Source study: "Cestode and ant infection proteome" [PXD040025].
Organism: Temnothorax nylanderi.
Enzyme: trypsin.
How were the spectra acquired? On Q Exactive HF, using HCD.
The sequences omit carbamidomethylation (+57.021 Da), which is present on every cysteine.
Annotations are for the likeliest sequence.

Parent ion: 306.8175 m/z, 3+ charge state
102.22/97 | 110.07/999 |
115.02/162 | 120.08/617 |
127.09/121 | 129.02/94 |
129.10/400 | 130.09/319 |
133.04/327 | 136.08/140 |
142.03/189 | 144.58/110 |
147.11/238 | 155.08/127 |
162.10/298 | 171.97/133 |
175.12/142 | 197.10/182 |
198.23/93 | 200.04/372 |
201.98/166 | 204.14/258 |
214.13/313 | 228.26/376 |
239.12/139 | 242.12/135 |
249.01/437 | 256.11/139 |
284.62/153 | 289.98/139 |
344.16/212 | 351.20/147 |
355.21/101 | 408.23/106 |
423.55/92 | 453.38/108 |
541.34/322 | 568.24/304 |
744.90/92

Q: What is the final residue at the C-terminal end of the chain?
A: Lysine, i.e. K.

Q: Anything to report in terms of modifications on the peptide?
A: Negative.

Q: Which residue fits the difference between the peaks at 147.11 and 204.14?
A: Between the peaks lies a gap of 57.03, matching glycine (G), for which the residue mass is 57.02.

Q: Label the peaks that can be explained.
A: 147.11: y1, 204.14: y2, 408.23: y4, 214.13: b2, 256.11: b4²⁺, 568.24: b5, 284.62: b5²⁺, 129.10: y1-H2O, 130.09: y1-NH3, 197.10: b2-NH3, 110.07: immonium H, 120.08: immonium F, 133.04: immonium C(cam)

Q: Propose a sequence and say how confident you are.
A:
- GRHCGFGK (prob. 0.99)

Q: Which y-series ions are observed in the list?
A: y1, y2 and y4.